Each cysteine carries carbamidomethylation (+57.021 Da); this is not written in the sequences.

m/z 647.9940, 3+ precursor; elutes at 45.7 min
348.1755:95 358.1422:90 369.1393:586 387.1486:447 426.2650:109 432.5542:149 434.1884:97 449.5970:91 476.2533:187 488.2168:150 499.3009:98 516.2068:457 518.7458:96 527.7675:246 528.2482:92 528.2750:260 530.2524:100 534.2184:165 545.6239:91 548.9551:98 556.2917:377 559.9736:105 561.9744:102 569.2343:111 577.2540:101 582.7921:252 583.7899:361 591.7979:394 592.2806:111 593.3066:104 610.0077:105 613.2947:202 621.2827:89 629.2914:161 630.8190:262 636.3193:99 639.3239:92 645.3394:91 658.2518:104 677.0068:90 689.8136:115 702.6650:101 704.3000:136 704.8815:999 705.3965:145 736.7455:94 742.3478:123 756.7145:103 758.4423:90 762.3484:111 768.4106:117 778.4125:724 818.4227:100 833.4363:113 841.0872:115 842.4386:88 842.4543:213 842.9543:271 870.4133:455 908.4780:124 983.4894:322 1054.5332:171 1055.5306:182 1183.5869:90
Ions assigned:
476.25: y_5
613.29: y_6
742.35: y_7
870.41: y_8
983.49: y_9
1054.53: y_10
527.77: y_10^2+
591.80: y_11^2+
704.88: y_13^2+
778.41: y_14^2+
842.44: y_15^2+
387.15: b_3
534.22: b_4
582.79: y_11-H2O^2+
639.32: y_12-H2O^2+
833.44: y_15-H2O^2+
369.14: b_3-H2O
516.21: b_4-H2O
629.29: b_5-H2O
1055.53: b_9-NH3
1183.59: b_10-NH3
Peptide candidates: {"EEQFILQAIQEHGQSGK": 0.99}
Elemental formula: C84H132N24O29
Precursor error: +0.5 ppm
Share of listed intensity explained: 53%
Cleavages seen: 10 of 16
Species: Candidatus Lokiarchaeum
Measured neutral mass: 1940.960 Da
Order taken from the database: G13-K17

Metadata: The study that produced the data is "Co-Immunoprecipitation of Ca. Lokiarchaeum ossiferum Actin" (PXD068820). Species of origin: Candidatus Lokiarchaeum ossiferum. Recorded for this sample: material: formaldehyde-crosslinked cell lysate; treatment: anti-Lokiactin antibody pull-down; extract: immunoprecipitation, on-bead digest. For digestion, trypsin was used. What were the spectra measured on? timsTOF HT.